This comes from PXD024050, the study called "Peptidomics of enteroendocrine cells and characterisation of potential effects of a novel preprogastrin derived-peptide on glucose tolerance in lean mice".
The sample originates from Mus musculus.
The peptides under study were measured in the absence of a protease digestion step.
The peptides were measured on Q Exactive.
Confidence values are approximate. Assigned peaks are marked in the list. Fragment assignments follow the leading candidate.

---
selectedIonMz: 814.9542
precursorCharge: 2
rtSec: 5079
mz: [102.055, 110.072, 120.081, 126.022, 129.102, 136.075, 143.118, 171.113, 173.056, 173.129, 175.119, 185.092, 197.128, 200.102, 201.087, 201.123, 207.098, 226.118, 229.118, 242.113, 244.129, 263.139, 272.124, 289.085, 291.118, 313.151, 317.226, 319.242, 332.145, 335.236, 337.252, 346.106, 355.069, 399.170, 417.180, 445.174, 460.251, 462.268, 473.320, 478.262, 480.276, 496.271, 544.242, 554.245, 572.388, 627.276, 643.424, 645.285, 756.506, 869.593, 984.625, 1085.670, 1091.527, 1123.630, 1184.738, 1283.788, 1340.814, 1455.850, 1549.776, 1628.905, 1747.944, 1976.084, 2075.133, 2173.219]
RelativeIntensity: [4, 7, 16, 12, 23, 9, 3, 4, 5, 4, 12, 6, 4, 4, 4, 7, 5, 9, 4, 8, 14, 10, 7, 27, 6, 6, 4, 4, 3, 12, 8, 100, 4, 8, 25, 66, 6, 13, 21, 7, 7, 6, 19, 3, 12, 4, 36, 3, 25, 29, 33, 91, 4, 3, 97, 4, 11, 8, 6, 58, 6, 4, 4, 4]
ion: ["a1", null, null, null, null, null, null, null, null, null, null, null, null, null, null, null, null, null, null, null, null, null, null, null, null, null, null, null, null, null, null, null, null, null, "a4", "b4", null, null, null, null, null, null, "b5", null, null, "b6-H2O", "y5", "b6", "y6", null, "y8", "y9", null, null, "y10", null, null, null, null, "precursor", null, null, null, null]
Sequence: EM[Oxidation]APVTIDLVKRQL, leaning; EM[Oxidation]PAVTIDLVKRQL, doubtful
The peaks leave doubt about the order of one residue pair.
Neutral mass: 1627.894 Da